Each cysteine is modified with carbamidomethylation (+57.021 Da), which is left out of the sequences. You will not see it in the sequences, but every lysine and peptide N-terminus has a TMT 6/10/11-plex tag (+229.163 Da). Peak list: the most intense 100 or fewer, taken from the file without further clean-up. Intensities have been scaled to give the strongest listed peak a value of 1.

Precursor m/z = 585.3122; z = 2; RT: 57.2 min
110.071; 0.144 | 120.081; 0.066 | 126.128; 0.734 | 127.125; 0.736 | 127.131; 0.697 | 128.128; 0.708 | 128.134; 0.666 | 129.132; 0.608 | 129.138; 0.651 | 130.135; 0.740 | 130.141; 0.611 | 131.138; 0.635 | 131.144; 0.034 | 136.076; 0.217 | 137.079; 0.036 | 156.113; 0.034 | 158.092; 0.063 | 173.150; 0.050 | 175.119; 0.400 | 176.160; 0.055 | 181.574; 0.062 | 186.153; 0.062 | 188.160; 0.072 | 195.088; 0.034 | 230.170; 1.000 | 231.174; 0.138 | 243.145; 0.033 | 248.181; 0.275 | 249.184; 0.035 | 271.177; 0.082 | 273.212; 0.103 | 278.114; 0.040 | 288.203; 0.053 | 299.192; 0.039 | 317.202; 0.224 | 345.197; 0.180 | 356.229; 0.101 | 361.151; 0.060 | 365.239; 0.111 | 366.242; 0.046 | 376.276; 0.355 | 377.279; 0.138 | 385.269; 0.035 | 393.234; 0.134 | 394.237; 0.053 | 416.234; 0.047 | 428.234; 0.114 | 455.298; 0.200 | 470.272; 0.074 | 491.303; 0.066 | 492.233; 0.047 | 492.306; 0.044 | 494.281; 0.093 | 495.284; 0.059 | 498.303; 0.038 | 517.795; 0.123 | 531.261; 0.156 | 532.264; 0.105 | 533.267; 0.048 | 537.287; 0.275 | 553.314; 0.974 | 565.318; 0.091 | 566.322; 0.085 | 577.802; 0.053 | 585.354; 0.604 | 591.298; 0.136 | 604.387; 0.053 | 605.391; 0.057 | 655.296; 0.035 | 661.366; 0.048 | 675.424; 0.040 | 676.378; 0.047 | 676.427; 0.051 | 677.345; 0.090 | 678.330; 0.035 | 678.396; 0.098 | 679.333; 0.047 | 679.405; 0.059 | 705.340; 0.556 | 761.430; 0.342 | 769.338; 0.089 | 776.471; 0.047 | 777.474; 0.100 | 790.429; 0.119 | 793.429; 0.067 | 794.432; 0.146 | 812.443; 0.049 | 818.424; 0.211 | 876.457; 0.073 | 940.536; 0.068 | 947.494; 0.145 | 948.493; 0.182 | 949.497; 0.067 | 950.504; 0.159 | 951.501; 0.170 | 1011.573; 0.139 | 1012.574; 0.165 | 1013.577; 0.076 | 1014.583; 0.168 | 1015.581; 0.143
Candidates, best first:
  DM(+15.99)YNIIR, probability 99%
Molecular formula: C48[13C]4H85N12[15N]O15S
Precursor mass error: -1.3 ppm
Share of listed intensity explained: 64%
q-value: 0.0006
Protein: Holocytochrome c-type synthase (Hccs, P53702)
Position in protein: 150-156
Protein's organism: Mus musculus
Neutral mass: 1168.610 Da
Order not shown by the fragments: none
Annotation: 230.170 [whole tag] | 553.314 [parent-64^2] | 130.135 [reporter ion] | 127.125 [reporter ion] | 126.128 [reporter ion] | 128.128 [reporter ion] | 127.131 [reporter ion] | 128.134 [reporter ion] | 129.138 [reporter ion] | 131.138 [reporter ion] | 130.141 [reporter ion] | 129.132 [reporter ion] | 705.340 [b4-64] | 175.119 [y1] | 761.430 [y6-64] | 317.202 [a1] | 136.076 [Imm-Y] | 818.424 [b5-64] | 345.197 [b1] | 231.174 [whole tag isotope] | 591.298 [b3-64] | 428.234 [b2-64] | 678.396 [y5] | 769.338 [b4] | 271.177 [y2-17] | 158.092 [y1-17] | 679.405 [y5 isotope] | 288.203 [y2] | 661.366 [y5-17] | 492.233 [b2] | 498.303 [y4-17] | 137.079 [Imm-Y isotope] | 655.296 [b3] | 131.144 [reporter ion]

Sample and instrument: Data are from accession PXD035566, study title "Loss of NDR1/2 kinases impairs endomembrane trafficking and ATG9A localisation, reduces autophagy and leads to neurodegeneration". The sample originates from Mus musculus. The sample: strain: C57BL/6J background; material: hippocampus; time: postnatal day 20; extract: total proteome (phospho-enrichment flow-through), high-pH reversed-phase fraction; tmt mix: 5 control and 5 Ndr1/2 double knockout hippocampi; fraction: high-pH fraction 4. Digestion protease: trypsin. These are HCD spectra acquired on Orbitrap Eclipse.